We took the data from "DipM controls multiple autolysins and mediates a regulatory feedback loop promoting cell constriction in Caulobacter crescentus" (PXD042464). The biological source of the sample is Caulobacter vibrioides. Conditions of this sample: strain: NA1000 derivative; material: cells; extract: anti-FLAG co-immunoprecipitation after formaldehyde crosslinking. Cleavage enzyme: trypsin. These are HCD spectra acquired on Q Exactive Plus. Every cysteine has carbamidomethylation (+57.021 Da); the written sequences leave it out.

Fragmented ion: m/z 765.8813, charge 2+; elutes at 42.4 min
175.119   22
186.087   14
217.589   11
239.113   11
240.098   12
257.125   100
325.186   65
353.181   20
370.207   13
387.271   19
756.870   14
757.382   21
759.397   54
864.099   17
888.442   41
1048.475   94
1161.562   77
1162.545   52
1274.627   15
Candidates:
#1 QGAILCEGAEDVLR (very strong)
Modified residues: only the fixed ones
Elemental formula: C63H107N19O23S
Theoretical neutral mass: 1529.7508 Da
Backbone bonds with an ion: 8 of 13
Observed mass: 1529.748 Da
Order not fixed by the main ion series: Q1-G2, G8-D11, V12-L13
Peak annotations: y1 = 175.119, b2 = 186.087, b3-H2O = 239.113, b3-NH3 = 240.098, b3 = 257.125, b4-NH3 = 353.181, b4 = 370.207, y3 = 387.271, precursor-H2O²⁺ = 756.870, y7 = 759.397, y8 = 888.442, y9 = 1048.475, y10 = 1161.562, y11 = 1274.627